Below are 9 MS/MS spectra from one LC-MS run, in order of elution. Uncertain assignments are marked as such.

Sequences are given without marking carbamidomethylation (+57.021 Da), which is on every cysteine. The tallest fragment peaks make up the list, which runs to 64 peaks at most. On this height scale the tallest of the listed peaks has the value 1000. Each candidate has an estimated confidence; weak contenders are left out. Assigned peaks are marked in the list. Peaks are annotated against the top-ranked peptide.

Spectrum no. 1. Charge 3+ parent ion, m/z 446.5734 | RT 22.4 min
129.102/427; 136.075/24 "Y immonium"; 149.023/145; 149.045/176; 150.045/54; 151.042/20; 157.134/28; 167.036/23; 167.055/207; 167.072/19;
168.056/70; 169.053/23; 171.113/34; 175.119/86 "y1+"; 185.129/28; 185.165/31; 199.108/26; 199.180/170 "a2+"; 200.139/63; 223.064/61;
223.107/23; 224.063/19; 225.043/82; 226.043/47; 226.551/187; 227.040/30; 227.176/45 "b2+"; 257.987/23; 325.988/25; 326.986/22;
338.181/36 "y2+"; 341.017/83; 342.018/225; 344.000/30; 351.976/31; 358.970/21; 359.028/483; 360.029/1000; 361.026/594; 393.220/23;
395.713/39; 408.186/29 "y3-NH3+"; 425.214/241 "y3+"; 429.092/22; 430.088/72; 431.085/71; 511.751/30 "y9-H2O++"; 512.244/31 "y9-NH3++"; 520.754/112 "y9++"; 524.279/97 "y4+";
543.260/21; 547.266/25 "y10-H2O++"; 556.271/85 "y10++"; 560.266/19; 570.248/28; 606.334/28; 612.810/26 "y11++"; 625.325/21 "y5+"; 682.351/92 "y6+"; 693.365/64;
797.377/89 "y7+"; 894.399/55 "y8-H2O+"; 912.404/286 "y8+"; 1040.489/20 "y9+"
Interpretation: ILAKDDGTVSYR
Match confidence: 99%

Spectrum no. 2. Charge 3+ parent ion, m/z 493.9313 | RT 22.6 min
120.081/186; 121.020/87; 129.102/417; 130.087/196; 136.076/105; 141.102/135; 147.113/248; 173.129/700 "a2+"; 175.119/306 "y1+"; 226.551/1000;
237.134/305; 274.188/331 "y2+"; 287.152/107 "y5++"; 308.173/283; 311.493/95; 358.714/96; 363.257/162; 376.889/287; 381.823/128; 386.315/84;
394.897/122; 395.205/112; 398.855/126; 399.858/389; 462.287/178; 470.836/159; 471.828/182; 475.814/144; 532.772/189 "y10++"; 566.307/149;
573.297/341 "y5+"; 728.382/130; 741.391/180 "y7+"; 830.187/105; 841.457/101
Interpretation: SLSKPPEPAPSDVR
Match confidence: 90%

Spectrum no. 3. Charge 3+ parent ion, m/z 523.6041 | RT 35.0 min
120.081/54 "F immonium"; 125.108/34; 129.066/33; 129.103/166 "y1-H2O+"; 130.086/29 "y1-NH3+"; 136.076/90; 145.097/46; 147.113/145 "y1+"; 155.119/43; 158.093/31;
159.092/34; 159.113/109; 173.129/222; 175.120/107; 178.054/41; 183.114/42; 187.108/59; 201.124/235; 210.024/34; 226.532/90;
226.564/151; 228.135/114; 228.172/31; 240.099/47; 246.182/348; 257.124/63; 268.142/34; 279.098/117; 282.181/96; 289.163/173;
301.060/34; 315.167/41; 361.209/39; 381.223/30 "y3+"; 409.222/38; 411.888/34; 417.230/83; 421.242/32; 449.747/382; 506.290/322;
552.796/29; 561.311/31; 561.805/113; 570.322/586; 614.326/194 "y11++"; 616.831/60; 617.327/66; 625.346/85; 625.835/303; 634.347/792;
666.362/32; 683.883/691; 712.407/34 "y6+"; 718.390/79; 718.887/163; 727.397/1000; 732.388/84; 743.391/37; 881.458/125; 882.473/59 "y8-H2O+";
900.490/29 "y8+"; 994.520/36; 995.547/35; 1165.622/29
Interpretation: GHFNNVSTALFHPK
Match confidence: 90%

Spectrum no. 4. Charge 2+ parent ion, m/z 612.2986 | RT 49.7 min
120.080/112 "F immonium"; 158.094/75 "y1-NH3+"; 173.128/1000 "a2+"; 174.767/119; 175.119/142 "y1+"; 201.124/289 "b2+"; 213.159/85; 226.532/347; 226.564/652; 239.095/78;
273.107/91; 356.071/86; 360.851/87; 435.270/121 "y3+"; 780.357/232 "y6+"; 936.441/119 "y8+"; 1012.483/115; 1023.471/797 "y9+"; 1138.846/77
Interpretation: TVSGVDDDFIR
Match confidence: 99%

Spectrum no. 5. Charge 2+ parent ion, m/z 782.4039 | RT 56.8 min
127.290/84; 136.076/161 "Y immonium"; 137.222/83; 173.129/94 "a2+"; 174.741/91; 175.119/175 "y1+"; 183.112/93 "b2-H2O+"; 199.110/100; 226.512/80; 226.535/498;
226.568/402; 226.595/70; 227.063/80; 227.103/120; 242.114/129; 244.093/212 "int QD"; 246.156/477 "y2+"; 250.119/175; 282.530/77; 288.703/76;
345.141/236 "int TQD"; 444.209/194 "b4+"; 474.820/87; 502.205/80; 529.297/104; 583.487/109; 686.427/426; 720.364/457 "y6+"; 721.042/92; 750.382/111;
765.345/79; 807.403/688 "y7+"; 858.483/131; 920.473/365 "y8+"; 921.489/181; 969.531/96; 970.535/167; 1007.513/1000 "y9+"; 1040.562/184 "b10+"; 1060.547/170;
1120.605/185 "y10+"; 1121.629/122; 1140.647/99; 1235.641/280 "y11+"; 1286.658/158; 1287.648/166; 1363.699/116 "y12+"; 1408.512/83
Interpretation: VTQDLSISPVYDAR
Match confidence: 99%

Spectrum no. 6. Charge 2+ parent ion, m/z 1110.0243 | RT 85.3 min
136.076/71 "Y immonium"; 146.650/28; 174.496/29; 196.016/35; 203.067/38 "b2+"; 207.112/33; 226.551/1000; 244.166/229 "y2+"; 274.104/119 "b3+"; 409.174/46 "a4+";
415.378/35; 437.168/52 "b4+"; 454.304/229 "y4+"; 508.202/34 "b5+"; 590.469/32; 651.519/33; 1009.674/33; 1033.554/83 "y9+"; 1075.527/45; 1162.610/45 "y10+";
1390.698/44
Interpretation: SDAYASSFDLESETYVPLPK
Match confidence: 90%

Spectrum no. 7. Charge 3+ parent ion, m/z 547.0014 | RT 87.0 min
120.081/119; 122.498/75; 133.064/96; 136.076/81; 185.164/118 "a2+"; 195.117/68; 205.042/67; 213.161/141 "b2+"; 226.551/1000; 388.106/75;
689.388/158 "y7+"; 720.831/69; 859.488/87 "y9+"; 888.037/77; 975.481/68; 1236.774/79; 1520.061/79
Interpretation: VLVIGAGVAGLSAIATAR
Match confidence: 60%

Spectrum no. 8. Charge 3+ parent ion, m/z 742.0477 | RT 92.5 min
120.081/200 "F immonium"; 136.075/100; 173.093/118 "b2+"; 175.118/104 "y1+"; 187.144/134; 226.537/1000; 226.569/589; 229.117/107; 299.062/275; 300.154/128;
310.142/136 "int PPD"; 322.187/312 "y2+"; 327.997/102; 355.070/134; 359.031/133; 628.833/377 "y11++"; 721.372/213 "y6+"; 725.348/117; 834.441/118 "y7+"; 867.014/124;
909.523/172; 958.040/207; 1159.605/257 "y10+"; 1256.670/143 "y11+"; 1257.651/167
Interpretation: TAGVQDDPLAPPDLLVNADFR
Match confidence: 90%

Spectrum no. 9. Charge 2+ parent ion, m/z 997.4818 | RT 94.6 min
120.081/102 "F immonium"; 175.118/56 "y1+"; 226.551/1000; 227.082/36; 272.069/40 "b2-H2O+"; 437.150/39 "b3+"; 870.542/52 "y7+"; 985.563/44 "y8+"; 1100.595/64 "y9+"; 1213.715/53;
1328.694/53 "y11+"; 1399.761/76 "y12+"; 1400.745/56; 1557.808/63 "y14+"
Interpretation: ECFSAADLDDLNIEIIR
Match confidence: 90%

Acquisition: The sample was prepared from Fomitopsis pinicola. The sample was digested using trypsin. Recorded on Orbitrap Exploris 480.